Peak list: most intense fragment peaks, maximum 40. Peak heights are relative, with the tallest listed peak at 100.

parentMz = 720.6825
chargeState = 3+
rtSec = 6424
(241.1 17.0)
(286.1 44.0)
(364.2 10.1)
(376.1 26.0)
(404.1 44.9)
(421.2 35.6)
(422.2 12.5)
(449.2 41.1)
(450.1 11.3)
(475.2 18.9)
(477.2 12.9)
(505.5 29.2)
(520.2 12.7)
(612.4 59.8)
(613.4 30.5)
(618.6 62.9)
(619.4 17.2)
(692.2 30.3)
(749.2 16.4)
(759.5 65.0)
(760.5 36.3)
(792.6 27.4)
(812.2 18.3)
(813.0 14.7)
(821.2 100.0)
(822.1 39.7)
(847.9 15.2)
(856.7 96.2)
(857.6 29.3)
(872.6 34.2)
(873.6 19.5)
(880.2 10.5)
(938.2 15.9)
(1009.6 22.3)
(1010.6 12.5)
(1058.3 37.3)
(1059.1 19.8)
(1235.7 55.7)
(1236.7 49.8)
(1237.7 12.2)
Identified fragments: 612.4 is y6, 759.5 is y7, 872.6 is y8, 1009.6 is y9, 505.5 is y9^2, 1235.7 is y11, 618.6 is y11^2, 692.2 is y12^2, 749.2 is y13^2, 792.6 is y14^2, 821.2 is y15^2, 856.7 is y16^2, 938.2 is y17^2, 286.1 is b2, 449.2 is b3, 520.2 is b4, 812.2 is y15-H2O^2, 421.2 is a3, 450.1 is b3 13C, 613.4 is y6 13C, 760.5 is y7 13C, 873.6 is y8 13C, 1010.6 is y9 13C, 1236.7 is y11 13C
Candidate: C(+125.05)GYAGSNFPEHIFPALVGR (prob. 99%)
Modifications: N-ethylmaleimide on C1
Elemental formula: C99H142N26O27S
Calculated mass: 2159.0258 Da
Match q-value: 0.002
Order not shown by the fragments: C1-G2, P9-E10, P14-R19

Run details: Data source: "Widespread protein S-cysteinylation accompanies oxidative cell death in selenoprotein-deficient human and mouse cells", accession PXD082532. The study covers Homo sapiens and Mus musculus. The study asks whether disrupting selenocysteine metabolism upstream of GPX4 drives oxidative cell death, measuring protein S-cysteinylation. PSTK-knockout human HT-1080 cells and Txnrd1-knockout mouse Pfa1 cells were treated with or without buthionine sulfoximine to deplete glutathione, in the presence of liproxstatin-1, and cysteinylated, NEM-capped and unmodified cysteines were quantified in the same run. Sample conditions: extract: in-gel tryptic digest. Digest: trypsin. For these measurements the instrument was Orbitrap Fusion Lumos and fragmentation was done by HCD. Fragment masses are of low resolution, good to about 0.5 m/z.